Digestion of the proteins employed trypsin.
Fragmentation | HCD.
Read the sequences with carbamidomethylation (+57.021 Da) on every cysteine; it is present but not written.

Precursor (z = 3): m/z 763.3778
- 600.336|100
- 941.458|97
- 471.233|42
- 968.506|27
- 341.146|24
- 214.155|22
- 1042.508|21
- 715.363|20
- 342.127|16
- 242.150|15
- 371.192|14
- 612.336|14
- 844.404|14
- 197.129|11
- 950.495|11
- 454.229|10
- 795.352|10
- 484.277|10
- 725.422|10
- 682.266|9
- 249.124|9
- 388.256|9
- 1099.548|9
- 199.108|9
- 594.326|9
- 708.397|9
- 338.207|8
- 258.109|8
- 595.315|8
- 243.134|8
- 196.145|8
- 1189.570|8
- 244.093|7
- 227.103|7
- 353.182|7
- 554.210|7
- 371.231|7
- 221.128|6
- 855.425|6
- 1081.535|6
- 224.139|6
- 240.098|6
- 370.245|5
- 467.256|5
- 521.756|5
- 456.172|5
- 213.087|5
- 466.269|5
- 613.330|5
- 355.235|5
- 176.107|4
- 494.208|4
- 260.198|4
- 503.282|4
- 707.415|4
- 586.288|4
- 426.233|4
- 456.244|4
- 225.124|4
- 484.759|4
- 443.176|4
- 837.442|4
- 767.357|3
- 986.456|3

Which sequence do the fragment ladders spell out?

With a charge of 3+, the precursor at m/z 763.3778 amounts to 2287.112 Da as a neutral molecule.

y ions read from the C-terminal end; the starting point is water plus a proton (19.018):
y2 260.198: +241.180 = a gap that could be K + L/I
y3 388.256: +128.058 = Q
y4 503.282: +115.026 = D
y5 600.336: +97.054 = P
y6 715.363: +115.027 = D
y7 844.404: +129.041 = E
y8 941.458: +97.054 = P
y9 1042.508: +101.050 = T
y10 1189.570: +147.062 = F
Step from the last y ion to MH+: 1098.55 = unidentified residues

From the N-terminus, the b series, with one proton (1.007) as its origin:
b2 242.150: +241.143 = a gap that could be L/I + Q
b3 355.235: +113.085 = L/I
b4 484.277: +129.042 = E
b5 612.336: +128.059 = Q
b6 725.422: +113.086 = L/I
b(n) 968.506: +243.084 = a gap that could be D + Q, or E + N, or G + W
b(n) 1099.548: +131.042 = M

So far the sequence reads (241.143 Da)LEQL(243.084 Da)MFTPEDPDQ(241.180 Da), with masses in place of the unread parts. I and L are not distinguished.

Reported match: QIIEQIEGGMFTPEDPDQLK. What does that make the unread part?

- QI: calculated 241.143, observed 241.143
- EGG: calculated 243.086, observed 243.084
- LK: calculated 241.179, observed 241.180
Peptide mass: 2287.104 Da (calculated).

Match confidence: near certain
Interpreted peaks: 199.11 = int TP | 213.09 = int DP | 214.16 = a2 | 221.13 = int FT-CO | 224.14 = b2-H2O | 225.12 = b2-NH3 | 227.10 = int PE | 240.10 = int EQ-H2O | 242.15 = b2 | 243.13 = int IE | 244.09 = int DQ | 249.12 = int FT | 258.11 = int EQ | 260.20 = y2 | 338.21 = b3-NH3 | 341.15 = int PDQ | 342.13 = int PED | 353.18 = int IEQ-H2O | 355.24 = b3 | 370.25 = y3-H2O | 371.19 = int IEQ | 371.23 = y3-NH3 | 388.26 = y3 | 443.18 = int TPED | 454.23 = int PDQL | 456.17 = int DPDQ | 466.27 = b4-H2O | 471.23 = y8²⁺ | 484.28 = b4 | 503.28 = y4 | 521.76 = y9²⁺ | 554.21 = int PEDPD | 586.29 = y10-H2O²⁺ | 594.33 = b5-H2O | 595.32 = b5-NH3 | 600.34 = y5 | 612.34 = b5 | 682.27 = int PEDPDQ | 707.42 = b6-H2O | 708.40 = b6-NH3 | 715.36 = y6 | 725.42 = b6 | 837.44 = b7-NH3 | 844.40 = y7 | 941.46 = y8 | 950.50 = b9-H2O | 968.51 = b9 | 1042.51 = y9 | 1081.54 = b10-H2O | 1099.55 = b10 | 1189.57 = y10